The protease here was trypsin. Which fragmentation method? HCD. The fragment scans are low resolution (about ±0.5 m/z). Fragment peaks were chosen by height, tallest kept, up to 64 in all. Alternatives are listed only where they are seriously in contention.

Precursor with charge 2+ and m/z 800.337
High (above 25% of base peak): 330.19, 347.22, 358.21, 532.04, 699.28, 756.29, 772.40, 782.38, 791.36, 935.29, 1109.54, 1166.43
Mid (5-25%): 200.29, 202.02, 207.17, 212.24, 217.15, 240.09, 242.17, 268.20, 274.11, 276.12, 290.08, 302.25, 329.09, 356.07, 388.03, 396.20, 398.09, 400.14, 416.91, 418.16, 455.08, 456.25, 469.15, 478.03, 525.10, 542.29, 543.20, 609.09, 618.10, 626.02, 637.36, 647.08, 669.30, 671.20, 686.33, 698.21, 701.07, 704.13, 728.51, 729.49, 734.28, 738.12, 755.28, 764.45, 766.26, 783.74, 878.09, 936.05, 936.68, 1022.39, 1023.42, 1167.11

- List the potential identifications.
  {"QAFSGSSGSSGDNQDR": "confident"}

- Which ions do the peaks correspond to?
  935.29 y9, 347.22 b3, 330.19 b3-NH3, 1166.43 y12, 1109.54 y11, 532.04 y4, 1022.39 y10, 878.09 y8 or b10-H2O, 704.13 y6, 1023.42 y10 M+1, 647.08 y5 or b7-H2O, 290.08 y2, 329.09 b3-H2O, 637.36 a7, 686.33 y6-H2O, 200.29 b2, 701.07 y14++, 400.14 y3-H2O

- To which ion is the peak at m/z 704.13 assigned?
  Identity of m/z 704.13: y6 - the last 6 residues (GDNQDR), charge 1+.

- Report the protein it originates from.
  Uncharacterized protein YhcM (yhcM, P54597), residues 62 to 77.